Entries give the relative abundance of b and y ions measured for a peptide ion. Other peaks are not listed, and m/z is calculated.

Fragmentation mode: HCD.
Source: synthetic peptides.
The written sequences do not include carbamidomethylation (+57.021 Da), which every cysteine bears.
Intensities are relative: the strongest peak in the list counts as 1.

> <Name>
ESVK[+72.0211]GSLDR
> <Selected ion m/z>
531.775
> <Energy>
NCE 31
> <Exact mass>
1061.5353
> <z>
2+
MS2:
175.119(0.25) "y_1";
217.082(0.10) "b_2";
290.146(0.04) "y_2";
316.150(0.02) "b_3";
374.203(0.19) "y_6++";
403.230(0.06) "y_3";
423.738(0.08) "y_7++";
444.719(0.01) "b_8++";
467.254(0.01) "y_8++";
490.262(0.12) "y_4";
516.266(0.01) "b_4";
547.283(1.00) "y_5";
573.288(0.01) "b_5";
747.400(0.48) "y_6";
846.468(0.10) "y_7";
888.431(0.01) "b_8";
933.500(0.02) "y_8"
END

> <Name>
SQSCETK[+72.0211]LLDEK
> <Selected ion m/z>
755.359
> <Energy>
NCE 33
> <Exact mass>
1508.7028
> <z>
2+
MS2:
147.113(0.59) "y_1";
216.098(1.00) "b_2";
276.155(0.45) "y_2";
303.130(0.23) "b_3";
391.182(0.56) "y_3";
504.266(0.56) "y_4";
617.350(0.49) "y_5";
817.467(0.30) "y_6";
918.514(0.51) "y_7";
1047.557(0.42) "y_8";
1207.588(0.09) "y_9"
END

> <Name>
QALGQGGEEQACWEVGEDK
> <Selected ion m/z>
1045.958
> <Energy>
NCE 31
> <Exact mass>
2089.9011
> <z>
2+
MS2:
147.113(0.11) "y_1";
200.103(0.35) "b_2";
262.140(0.39) "y_2";
313.187(0.31) "b_3";
370.208(0.23) "b_4";
391.182(0.08) "y_3";
448.204(1.00) "y_4";
498.267(0.07) "b_5";
547.272(0.47) "y_5";
555.289(0.02) "b_6";
612.310(0.02) "b_7";
675.785(0.01) "y_11++";
676.315(0.31) "y_6";
740.306(0.04) "y_12++";
741.353(0.02) "b_8";
797.328(0.03) "y_14++";
861.357(0.06) "y_15++";
862.394(0.28) "y_7";
870.395(0.06) "b_9";
889.868(0.02) "y_16++";
946.410(0.11) "y_17++";
998.454(0.03) "b_10";
1022.425(0.27) "y_8";
1069.491(0.03) "b_11";
1093.462(0.26) "y_9";
1221.521(0.11) "y_10";
1229.521(0.03) "b_12";
1350.563(0.15) "y_11";
1415.601(0.01) "b_13";
1479.606(0.05) "y_12";
1536.627(0.11) "y_13";
1544.643(0.02) "b_14";
1593.649(0.30) "y_14";
1643.712(0.01) "b_15";
1721.707(0.02) "y_15";
1778.729(0.11) "y_16";
1891.813(0.02) "y_17";
1944.803(0.01) "b_18"
END

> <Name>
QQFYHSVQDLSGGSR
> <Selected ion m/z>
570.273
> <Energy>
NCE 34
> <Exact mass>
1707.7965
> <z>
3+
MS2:
175.119(0.41) "y_1";
257.124(0.06) "b_2";
262.151(0.08) "y_2";
319.172(0.06) "y_3";
376.194(0.38) "y_4";
410.201(0.30) "y_8++";
459.736(0.03) "y_9++";
463.226(1.00) "y_5";
567.254(0.09) "b_9++";
567.256(0.09) "b_4";
571.781(0.12) "y_11++";
576.310(0.38) "y_6";
667.312(0.17) "b_11++";
691.337(0.47) "y_7";
726.847(0.04) "y_13++";
791.347(0.03) "b_6";
819.396(0.46) "y_8";
918.464(0.13) "y_9";
1005.496(0.21) "y_10";
1142.555(0.04) "y_11"
END

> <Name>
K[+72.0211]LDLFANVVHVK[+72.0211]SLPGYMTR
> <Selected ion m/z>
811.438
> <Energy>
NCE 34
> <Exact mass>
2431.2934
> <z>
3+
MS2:
175.119(0.56) "y_1";
276.167(0.07) "y_2";
314.207(0.40) "b_2";
407.207(0.05) "y_3";
429.234(1.00) "b_3";
542.318(0.06) "b_4";
627.292(0.06) "y_5";
680.856(0.27) "y_11++";
724.345(0.61) "y_6";
730.390(0.08) "y_12++";
836.946(0.13) "y_14++";
837.429(0.20) "y_7";
872.464(0.14) "y_15++";
924.461(0.37) "y_8";
945.998(0.22) "y_16++";
1002.540(0.11) "y_17++";
1060.054(0.37) "y_18++";
1116.596(0.10) "y_19++";
1124.577(0.89) "y_9";
1223.645(0.54) "y_10";
1360.704(0.87) "y_11";
1459.773(0.38) "y_12";
1558.841(0.08) "y_13";
1672.884(0.10) "y_14"
END

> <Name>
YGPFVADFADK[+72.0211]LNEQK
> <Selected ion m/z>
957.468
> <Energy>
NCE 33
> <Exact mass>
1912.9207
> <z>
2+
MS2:
147.113(0.15) "y_1";
221.092(0.05) "b_2";
275.171(0.12) "y_2";
318.145(0.19) "b_3";
404.214(0.06) "y_3";
465.213(0.20) "b_4";
518.257(0.36) "y_4";
564.282(0.13) "b_5";
631.341(0.23) "y_5";
635.319(0.06) "b_6";
831.457(0.31) "y_6";
847.425(0.03) "y_14++";
946.484(0.24) "y_7";
1017.521(0.28) "y_8";
1164.589(0.36) "y_9";
1279.616(0.41) "y_10";
1350.654(1.00) "y_11";
1449.722(0.29) "y_12";
1596.790(0.08) "y_13"
END